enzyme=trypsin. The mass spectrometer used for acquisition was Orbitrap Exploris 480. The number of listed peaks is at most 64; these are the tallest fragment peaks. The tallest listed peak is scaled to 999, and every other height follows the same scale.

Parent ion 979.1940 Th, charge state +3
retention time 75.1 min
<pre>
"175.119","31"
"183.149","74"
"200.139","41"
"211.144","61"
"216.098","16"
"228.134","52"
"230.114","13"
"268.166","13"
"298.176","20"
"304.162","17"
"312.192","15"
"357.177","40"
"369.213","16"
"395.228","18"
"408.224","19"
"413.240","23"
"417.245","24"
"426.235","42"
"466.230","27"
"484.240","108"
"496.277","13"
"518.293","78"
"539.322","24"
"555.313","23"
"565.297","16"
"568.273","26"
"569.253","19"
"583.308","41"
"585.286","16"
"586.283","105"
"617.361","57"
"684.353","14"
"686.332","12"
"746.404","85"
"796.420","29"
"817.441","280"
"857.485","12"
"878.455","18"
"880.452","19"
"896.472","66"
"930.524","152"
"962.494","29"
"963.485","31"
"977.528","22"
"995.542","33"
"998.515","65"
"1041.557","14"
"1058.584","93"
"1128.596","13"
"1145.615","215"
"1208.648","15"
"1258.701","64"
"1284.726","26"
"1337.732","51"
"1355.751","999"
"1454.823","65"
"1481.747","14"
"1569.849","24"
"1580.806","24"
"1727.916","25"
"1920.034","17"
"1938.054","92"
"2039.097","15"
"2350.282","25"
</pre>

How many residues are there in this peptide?
The peptide is 27 residues long.

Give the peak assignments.
1355.75 -> y12, 817.44 -> y7, 1145.62 -> y10, 930.52 -> y8, 484.24 -> PLGTD internal, 586.28 -> b5, 1058.58 -> y9, 1938.05 -> y18, 746.40 -> y6, 518.29 -> y4, 183.15 -> PI-CO internal, 998.52 -> b9, 1454.82 -> y13, 1258.70 -> y11, 211.14 -> PI internal, 617.36 -> y5, 228.13 -> b2, 1337.73 -> y12-H2O, 426.24 -> PLSQ internal, 200.14 -> a2, 583.31 -> PLGTDV internal, 357.18 -> b3, 175.12 -> y1, 796.42 -> b7, 568.27 -> b5-H2O, 2350.28 -> y22, 1727.92 -> y16, 1569.85 -> y14, 539.32 -> PLSQI internal, 1580.81 -> b15, 417.25 -> y3, 413.24 -> TPIT internal, 298.18 -> PLS internal, 569.25 -> b5-NH3, 304.16 -> y2, 1920.03 -> y18-H2O, 369.21 -> TPLG internal, 216.10 -> SQ internal, 1208.65 -> b11, 2039.10 -> y19, 312.19 -> TPI internal, 1041.56 -> y9-NH3, 1481.75 -> b14, 268.17 -> PLG internal, 230.11 -> QT internal, 1128.60 -> y10-NH3

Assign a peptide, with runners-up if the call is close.
NLEQTPITTPLGTDVPLSQIAEVTIER (99%)

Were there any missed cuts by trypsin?
Count: 0.

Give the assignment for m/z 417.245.
The peak at m/z 417.245 comes from y3, that is, the last 3 residues (IER), charge 1+.

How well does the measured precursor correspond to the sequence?
Theoretical m/z = 979.1923, thus error = +1.8 ppm.

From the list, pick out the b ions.
b2, b3, b5, b7, b9, b11, b14 and b15.